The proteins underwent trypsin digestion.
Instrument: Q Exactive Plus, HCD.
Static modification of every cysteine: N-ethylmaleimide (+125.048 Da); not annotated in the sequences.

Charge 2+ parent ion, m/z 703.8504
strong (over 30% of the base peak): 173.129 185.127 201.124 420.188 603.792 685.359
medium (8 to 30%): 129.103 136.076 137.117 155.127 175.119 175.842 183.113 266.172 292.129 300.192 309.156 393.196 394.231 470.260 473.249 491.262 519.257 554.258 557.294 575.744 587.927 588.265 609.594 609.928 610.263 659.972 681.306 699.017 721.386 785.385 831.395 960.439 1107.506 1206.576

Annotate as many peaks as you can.
b2 201.124 | y10^2 603.792 | a2 173.129 | y9 1107.506 | y9^2 554.258 | y8 960.439 | y4 473.249 | b3 300.192 | y10 1206.576 | y7 831.395 | y1 175.119 | b2-18 183.113

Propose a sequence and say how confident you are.
TVVFEKDDNSPR, probability 99%

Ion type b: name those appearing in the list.
b2 and b3.